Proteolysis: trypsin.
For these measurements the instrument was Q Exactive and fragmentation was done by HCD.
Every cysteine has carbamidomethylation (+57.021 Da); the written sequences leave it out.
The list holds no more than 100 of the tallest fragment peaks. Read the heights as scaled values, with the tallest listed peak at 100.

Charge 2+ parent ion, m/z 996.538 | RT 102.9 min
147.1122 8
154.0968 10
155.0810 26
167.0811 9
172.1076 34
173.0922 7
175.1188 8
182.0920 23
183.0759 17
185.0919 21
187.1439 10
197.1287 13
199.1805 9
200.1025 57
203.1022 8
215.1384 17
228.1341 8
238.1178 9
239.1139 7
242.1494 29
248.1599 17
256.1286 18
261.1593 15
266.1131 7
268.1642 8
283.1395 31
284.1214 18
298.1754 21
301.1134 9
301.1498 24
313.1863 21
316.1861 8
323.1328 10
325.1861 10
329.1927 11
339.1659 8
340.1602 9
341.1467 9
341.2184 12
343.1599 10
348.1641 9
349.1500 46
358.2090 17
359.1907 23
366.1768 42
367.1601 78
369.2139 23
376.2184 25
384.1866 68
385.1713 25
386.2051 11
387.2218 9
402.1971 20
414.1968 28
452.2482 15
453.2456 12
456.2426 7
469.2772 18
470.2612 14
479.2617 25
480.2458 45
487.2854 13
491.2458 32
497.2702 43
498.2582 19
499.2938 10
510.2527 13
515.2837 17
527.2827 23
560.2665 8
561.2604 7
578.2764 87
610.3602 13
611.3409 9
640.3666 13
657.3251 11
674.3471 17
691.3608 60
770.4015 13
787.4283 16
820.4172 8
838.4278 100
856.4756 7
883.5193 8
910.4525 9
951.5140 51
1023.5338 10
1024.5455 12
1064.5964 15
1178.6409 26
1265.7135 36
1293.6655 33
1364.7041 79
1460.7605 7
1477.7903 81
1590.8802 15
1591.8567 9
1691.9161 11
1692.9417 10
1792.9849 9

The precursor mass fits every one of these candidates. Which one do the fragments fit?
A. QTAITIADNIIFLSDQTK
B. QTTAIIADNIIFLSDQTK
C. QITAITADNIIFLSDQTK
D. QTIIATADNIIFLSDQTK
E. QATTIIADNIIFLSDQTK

E
For the b and y ions, the match counts are 16 for A, 16 for B, 13 for C, 12 for D and 19 for E.

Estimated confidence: 0.99
Assigned peaks:
  147.1122 y1
  155.0810 internal-AT-H2O
  172.1076 a2
  173.0922 internal-AT
  182.0920 b2-H2O
  183.0759 b2-NH3
  185.0919 internal-TT-H2O
  187.1439 internal-TI-CO
  197.1287 internal-TI-H2O
  200.1025 b2
  203.1022 internal-TT
  215.1384 internal-TI
  228.1341 internal-NI
  248.1599 y2
  261.1593 internal-IF
  283.1395 b3-H2O
  284.1214 b3-NH3
  298.1754 internal-TTI-H2O
  301.1134 internal-ADN
  301.1498 b3
  316.1861 internal-TTI
  341.2184 internal-NII
  343.1599 internal-DNI
  358.2090 y3-H2O
  359.1907 y3-NH3
  376.2184 y3
  384.1866 b4-H2O
  385.1713 b4-NH3
  387.2218 internal-ATTI
  402.1971 b4
  414.1968 internal-IADN
  456.2426 internal-DNII
  487.2854 a5
  491.2458 y4
  497.2702 b5-H2O
  498.2582 b5-NH3
  515.2837 b5
  560.2665 y5-H2O
  578.2764 y5
  610.3602 b6-H2O
  611.3409 b6-NH3
  691.3608 y6
  787.4283 y14-NH3²⁺
  820.4172 y7-H2O
  838.4278 y7
  910.4525 b9-H2O
  951.5140 y8
  1064.5964 y9
  1178.6409 y10
  1293.6655 y11
  1364.7041 y12
  1460.7605 y13-NH3
  1477.7903 y13
  1590.8802 y14
  1691.9161 y15